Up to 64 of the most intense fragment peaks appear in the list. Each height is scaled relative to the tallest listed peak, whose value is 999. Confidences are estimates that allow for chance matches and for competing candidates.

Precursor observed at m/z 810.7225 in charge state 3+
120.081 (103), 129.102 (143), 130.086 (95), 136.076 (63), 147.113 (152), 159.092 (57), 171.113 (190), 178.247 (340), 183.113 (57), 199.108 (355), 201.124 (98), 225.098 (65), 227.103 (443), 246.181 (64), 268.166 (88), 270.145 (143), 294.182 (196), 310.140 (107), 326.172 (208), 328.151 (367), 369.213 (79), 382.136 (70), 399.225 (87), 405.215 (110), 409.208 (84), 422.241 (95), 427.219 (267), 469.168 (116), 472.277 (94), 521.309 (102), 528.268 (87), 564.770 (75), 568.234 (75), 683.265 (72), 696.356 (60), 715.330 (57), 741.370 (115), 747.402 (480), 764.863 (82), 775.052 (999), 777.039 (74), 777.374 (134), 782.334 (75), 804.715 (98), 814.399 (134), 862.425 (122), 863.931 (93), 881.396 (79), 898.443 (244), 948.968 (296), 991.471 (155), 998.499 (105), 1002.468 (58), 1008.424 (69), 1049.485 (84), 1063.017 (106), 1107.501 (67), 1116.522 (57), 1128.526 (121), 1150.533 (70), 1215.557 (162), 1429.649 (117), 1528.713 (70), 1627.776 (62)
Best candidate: no peptide assigned
Neutral mass: 2429.146 Da

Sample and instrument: The sample originates from Homo sapiens. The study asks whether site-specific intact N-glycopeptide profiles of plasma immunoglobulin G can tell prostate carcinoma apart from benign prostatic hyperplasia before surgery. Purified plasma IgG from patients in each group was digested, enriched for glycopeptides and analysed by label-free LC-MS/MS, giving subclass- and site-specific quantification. Sample conditions: material: blood plasma, purified IgG; clinical group: benign prostatic hyperplasia; extract: HILIC N-glycopeptide enrichment. The digest was prepared with trypsin. Precursors were fragmented using HCD; instrument: Orbitrap Fusion Lumos.